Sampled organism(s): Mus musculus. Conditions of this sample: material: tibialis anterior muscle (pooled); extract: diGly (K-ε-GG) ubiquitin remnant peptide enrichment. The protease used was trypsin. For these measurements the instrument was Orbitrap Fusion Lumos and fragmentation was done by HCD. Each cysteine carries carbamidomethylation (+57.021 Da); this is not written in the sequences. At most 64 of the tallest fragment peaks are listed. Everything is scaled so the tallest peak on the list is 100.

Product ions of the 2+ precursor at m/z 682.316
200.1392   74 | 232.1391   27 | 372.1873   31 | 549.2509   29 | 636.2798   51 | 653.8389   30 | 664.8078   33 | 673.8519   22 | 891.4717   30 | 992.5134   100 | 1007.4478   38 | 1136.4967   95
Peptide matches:
1. NIEEK[GG]SGMEGR | 99%
Elemental formula: C53H90N18O22S
Monoisotopic mass: 1362.6198 Da
Cleavages seen: 5 of 10
Source protein: Troponin I, fast skeletal muscle (Tnni2, P13412)
Location: 164-174
Precursor neutral mass: 1362.617 Da
What each peak is: a2 200.1392, y2 232.1391, internal EK[GG] 372.1873, y5 549.2509, y6 636.2798, y8 1007.4478, y9 1136.4967